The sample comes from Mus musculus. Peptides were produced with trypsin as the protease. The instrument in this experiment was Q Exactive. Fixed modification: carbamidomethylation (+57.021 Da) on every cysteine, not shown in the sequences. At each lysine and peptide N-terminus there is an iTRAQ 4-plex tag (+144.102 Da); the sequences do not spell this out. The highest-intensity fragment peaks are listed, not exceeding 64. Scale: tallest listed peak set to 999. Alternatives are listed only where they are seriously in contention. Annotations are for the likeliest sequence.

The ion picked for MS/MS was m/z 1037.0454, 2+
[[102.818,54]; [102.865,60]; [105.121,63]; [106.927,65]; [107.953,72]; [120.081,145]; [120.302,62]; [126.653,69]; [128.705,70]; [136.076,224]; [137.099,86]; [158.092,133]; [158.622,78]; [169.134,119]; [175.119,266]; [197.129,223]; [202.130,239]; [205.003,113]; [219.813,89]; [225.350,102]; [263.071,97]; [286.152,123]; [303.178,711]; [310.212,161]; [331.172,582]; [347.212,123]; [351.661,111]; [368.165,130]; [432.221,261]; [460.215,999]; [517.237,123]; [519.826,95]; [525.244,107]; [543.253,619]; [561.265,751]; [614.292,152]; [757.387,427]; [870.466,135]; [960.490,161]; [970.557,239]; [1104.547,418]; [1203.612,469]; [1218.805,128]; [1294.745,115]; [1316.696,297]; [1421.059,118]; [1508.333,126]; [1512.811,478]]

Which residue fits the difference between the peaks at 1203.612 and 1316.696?
Observed difference: 113.084. Matching residue: leucine or isoleucine (L/I). Residue mass: 113.084.

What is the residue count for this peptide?
18 residues.

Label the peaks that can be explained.
y1-NH3 158.09, internal PV-CO 169.13, y1 175.12, internal PV 197.13, b1 202.13, y2-NH3 286.15, y2 303.18, internal PVI 310.21, b2 331.17, y3 432.22, b3 460.22, b4-H2O 543.25, b4 561.27, b6 757.39, b7 870.47, y8 960.49, y10 1104.55, y11 1203.61, y12 1316.70, y14 1512.81

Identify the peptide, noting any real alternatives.
GEETPVIVGSALCALEQR (prob. 0.99)

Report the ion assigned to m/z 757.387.
The ion b6 accounts for m/z 757.387: the first 6 residues (GEETPV), charge 1+.

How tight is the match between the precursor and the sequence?
theoretical_mz=1037.0420; error=+3.3 ppm.

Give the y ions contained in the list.
y1, y2, y3, y8, y10, y11, y12 and y14.

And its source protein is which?
Elongation factor Tu, mitochondrial (Tufm, Q8BFR5), residues 210 to 227.